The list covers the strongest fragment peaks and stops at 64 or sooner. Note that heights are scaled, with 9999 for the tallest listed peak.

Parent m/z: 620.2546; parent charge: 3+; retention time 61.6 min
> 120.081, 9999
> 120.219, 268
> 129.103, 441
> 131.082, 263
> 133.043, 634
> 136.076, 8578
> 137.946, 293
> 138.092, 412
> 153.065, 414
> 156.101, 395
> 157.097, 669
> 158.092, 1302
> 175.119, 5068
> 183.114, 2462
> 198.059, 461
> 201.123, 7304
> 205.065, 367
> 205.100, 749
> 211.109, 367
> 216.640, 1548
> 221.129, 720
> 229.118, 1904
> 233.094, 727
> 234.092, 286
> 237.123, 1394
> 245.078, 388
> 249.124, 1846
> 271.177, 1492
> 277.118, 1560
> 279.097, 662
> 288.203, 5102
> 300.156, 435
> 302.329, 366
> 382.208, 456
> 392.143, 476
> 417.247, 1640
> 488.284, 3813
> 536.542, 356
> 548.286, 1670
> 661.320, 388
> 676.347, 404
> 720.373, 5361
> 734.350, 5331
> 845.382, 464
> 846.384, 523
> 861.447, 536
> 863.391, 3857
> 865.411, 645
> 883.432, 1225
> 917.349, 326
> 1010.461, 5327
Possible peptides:
  YDMM(+15.99)GTC(+57.02)TYTMAELR, 60%
  YDM(+15.99)MGTC(+57.02)TYTMAELR, 40%
Source protein: Mucin-2 (Fcgbpl1, E9PVG8)
Organism: Mus musculus
Peak identities (top candidate): 136.076 is immonium Y, 720.373 is y6, 288.203 is y2, 175.119 is y1, 488.284 is y4, 417.247 is y3, 271.177 is y2-NH3, 158.092 is y1-NH3, 883.432 is y7, 279.097 is b2, 133.043 is immonium C(cam)

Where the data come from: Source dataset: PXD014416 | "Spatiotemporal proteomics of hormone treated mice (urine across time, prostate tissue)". The sample was prepared from Mus musculus. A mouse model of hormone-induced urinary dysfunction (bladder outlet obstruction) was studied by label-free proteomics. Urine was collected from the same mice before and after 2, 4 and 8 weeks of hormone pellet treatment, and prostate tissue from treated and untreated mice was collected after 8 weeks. The sample was digested using trypsin. Spectra were recorded on Q Exactive using HCD fragmentation.